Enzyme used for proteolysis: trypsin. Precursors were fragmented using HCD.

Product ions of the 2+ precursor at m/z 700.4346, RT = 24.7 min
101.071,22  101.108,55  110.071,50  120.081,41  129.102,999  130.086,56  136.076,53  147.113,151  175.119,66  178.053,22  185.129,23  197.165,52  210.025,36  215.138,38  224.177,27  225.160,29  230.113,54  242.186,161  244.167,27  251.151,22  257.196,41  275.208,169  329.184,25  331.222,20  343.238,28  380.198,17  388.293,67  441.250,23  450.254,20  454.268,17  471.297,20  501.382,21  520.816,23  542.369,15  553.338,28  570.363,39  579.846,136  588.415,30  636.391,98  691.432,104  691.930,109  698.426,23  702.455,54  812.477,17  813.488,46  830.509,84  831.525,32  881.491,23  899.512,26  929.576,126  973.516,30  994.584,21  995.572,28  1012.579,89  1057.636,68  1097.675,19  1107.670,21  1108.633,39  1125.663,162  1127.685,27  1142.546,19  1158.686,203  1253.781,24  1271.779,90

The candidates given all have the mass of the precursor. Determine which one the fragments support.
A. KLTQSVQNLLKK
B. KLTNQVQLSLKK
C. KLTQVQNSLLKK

KLTQVQNSLLKK, labeled C.

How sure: secure
Fragment annotation: 147.11 y1 +K; 275.21 y2 +K; 388.29 y3 +L; 501.38 y4 +L; 588.42 y5 +S; 702.46 y6 +N; 830.51 y7 +Q; 929.58 y8 +V; 1057.64 y9 +Q; 1158.69 y10 +T; 579.85 y10++; 1271.78 y11 +L; 636.39 y11++; 242.19 b2 +KL; 343.24 b3 +T; 471.30 b4 +Q; 570.36 b5 +V; 698.43 b6 +Q; 812.48 b7 +N; 899.51 b8 +S; 450.25 b8++; 1012.58 b9 +L; 1125.66 b10 +L; 1253.78 b11 +K; 129.10 y1-H2O; 130.09 y1-NH3; 257.20 y2-H2O; 813.49 y7-NH3; 520.82 y9-NH3++; 224.18 b2-H2O; 225.16 b2-NH3; 454.27 b4-NH3; 553.34 b5-NH3; 881.49 b8-H2O; 441.25 b8-H2O++; 994.58 b9-H2O; 1107.67 b10-H2O; 1108.63 b10-NH3; 101.11 a1; 542.37 a5; 1097.68 a10; 691.43 prec-H2O++; 691.93 prec-NH3++; 215.14 int. LT; 230.11 int. TQ; 329.18 int. TQV; 101.07 Q immonium